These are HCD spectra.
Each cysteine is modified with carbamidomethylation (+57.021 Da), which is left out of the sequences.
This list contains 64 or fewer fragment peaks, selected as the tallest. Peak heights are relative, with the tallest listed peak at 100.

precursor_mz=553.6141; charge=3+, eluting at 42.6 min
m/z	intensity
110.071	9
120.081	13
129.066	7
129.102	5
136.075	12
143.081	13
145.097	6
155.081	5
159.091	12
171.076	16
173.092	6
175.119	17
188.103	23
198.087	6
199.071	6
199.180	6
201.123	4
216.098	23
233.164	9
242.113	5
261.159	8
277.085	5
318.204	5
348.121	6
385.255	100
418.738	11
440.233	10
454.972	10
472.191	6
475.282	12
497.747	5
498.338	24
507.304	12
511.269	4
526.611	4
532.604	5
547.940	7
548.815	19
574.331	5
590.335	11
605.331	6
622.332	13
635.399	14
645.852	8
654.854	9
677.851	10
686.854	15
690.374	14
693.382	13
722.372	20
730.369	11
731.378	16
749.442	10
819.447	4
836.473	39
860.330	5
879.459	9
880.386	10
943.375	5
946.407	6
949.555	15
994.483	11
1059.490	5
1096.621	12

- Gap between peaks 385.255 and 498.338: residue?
  The gap comes to 113.083. The residue that fits is leucine or isoleucine (L/I), residue mass 113.084.

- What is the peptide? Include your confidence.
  {"NTAEM(ox)FLSNHIPLR": "very high, 99%"}

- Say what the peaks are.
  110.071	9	immonium H
120.081	13	immonium F
129.066	7	n/a
129.102	5	n/a
136.075	12	n/a
143.081	13	n/a
145.097	6	TA-28 internal
155.081	5	TA-18 internal
159.091	12	n/a
171.076	16	n/a
173.092	6	TA internal
175.119	17	y1
188.103	23	a2
198.087	6	b2-18
199.071	6	b2-17
199.180	6	n/a
201.123	4	LS internal
216.098	23	b2
233.164	9	FL-28 internal
242.113	5	n/a
261.159	8	FL internal
277.085	5	EM(ox) internal
318.204	5	y5^2
348.121	6	AEM(ox) internal
385.255	100	y3
418.738	11	y7^2
440.233	10	n/a
454.972	10	n/a
472.191	6	n/a
475.282	12	y8^2
497.747	5	n/a
498.338	24	y4
507.304	12	n/a
511.269	4	n/a
526.611	4	n/a
532.604	5	n/a
547.940	7	p-17^3
548.815	19	y9^2
574.331	5	n/a
590.335	11	y10-64^2
605.331	6	n/a
622.332	13	y10^2
635.399	14	y5
645.852	8	n/a
654.854	9	y11-64^2
677.851	10	y11-18^2
686.854	15	y11^2
690.374	14	y12-64^2
693.382	13	n/a
722.372	20	y12^2
730.369	11	n/a
731.378	16	n/a
749.442	10	y6
819.447	4	y7-17
836.473	39	y7
860.330	5	n/a
879.459	9	n/a
880.386	10	n/a
943.375	5	n/a
946.407	6	n/a
949.555	15	y8
994.483	11	n/a
1059.490	5	n/a
1096.621	12	y9

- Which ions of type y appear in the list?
  y1, y3, y4, y5, y6, y7, y8, y9, y10, y11 and y12.

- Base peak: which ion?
  At m/z 385.255 the ion is y3, which denotes the last 3 residues (PLR), charge 1+.

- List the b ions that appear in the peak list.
  b2.

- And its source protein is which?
  UDP-glucose:glycoprotein glucosyltransferase 1 (UGGT1, Q9NYU2), residues 515 to 528.